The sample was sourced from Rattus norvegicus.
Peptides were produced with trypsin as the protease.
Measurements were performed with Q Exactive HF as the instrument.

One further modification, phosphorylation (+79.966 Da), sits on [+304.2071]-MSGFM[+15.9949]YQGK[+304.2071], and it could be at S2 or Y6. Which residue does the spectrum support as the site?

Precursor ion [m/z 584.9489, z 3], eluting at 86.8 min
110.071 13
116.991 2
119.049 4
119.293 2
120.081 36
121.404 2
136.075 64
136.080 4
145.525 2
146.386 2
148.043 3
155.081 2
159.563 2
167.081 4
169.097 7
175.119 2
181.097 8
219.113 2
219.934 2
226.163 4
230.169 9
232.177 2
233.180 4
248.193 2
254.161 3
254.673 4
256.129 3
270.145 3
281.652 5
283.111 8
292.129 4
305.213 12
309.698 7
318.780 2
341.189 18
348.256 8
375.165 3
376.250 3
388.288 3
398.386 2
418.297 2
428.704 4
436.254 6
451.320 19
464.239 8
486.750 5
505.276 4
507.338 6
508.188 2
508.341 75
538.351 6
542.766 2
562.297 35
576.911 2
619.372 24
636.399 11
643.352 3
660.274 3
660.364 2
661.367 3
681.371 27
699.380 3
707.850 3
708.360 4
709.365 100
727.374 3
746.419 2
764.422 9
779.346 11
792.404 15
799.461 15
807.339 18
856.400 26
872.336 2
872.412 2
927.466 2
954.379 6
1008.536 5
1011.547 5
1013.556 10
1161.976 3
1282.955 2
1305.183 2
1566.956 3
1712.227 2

S2 fits y4 at 799.461, b4 at 807.339 and b5 at 954.379; the alternative, Y6, fails to. The site is S2: [+304.2071]-MS[+79.9663]GFM[+15.9949]YQGK[+304.2071].

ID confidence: 99%
Annotated peaks:
| m/z | ion |
|---|---|
| 451.320 | y1 |
| 226.163 | y1++ |
| 508.341 | y2 |
| 254.673 | y2++ |
| 636.399 | y3 |
| 799.461 | y4 |
| 436.254 | b1 |
| 660.274 | b3 |
| 807.339 | b4 |
| 954.379 | b5 |
| 619.372 | y3-NH3 |
| 505.276 | b2-H3PO4 |
| 562.297 | b3-H3PO4 |
| 709.365 | b4-H3PO4 |
| 856.400 | b5-H3PO4 |
| 779.346 | a4 |
| 292.129 | int. YQ |
| 120.081 | imm. F |
| 136.075 | imm. Y |
| 305.213 | cleaved tag |